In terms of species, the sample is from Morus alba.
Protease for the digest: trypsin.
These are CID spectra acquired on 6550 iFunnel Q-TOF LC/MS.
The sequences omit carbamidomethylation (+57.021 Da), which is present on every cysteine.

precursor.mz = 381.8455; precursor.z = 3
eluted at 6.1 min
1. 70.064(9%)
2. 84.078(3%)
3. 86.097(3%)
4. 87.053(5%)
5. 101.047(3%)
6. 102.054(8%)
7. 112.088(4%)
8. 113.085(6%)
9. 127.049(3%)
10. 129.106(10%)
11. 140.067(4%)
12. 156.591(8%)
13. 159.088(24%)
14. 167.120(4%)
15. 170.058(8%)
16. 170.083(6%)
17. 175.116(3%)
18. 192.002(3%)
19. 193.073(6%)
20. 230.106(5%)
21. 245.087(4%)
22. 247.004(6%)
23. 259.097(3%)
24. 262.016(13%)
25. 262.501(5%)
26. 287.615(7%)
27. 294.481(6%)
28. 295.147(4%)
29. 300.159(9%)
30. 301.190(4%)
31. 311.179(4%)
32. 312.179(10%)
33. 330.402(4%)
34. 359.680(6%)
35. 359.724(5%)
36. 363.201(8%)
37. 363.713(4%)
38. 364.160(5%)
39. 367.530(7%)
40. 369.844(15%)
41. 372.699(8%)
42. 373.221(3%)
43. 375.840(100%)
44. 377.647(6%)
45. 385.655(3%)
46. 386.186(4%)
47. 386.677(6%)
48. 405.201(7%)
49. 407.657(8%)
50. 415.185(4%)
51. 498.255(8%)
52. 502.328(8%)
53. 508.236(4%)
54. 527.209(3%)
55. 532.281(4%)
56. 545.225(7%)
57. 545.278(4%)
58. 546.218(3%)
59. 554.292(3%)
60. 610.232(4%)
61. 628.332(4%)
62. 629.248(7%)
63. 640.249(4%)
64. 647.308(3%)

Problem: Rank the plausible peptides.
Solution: EDKGDTWHR
Conf.: probable

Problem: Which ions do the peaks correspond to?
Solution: 102.054 = a1, 112.088 = imm(R-NH3), 156.591 = y2^2, 175.116 = y1, 295.147 = y2-NH3, 300.159 = y4^2, 312.179 = y2, 375.840 = parent-H2O^3, 386.186 = y6^2, 498.255 = y3, 527.209 = b5-H2O, 545.225 = b5, 629.248 = b6-NH3

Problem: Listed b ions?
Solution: b5.